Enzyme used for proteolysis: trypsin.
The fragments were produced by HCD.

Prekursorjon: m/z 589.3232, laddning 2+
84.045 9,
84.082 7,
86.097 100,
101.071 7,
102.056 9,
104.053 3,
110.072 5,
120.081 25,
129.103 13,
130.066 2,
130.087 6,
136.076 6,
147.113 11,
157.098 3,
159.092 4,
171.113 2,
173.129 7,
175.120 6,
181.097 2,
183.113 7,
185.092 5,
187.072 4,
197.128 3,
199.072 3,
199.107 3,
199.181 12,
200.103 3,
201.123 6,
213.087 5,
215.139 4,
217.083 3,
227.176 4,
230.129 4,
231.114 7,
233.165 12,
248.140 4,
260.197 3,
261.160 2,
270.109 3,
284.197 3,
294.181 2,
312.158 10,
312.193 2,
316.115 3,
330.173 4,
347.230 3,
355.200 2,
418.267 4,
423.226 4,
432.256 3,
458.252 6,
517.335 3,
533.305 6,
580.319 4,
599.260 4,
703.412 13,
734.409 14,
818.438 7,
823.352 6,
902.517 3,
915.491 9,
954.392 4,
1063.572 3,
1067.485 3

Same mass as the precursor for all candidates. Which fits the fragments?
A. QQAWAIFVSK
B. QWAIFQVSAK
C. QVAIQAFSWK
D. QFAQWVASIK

Candidate D. How many b and y ions match? 1 for A, 2 for B, 1 for C and 7 for D.

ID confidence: 0.99
Explained peaks: 84.045: imm. Q-NH3, 84.082: imm. K-NH3, 86.097: imm. L/I, 101.071: a1, 120.081: imm. F, 129.103: y1-H2O, 130.087: y1-NH3, 147.113: y1, 159.092: imm. W, 171.113: internal VA, 173.129: internal SI-CO, 183.113: internal SI-H2O, 200.103: internal AQ, 201.123: internal SI, 248.140: a2, 260.197: y2, 347.230: y3, 418.267: y4, 517.335: y5, 580.319: parent-H2O^2, 703.412: y6, 902.517: y8
Probably co-isolated: LFPDGLTGLSR/2 at m/z 588.33, with 175.120: y1, 261.160: b2, 432.256: y4, 533.305: y5, 818.438: y8, 915.491: y9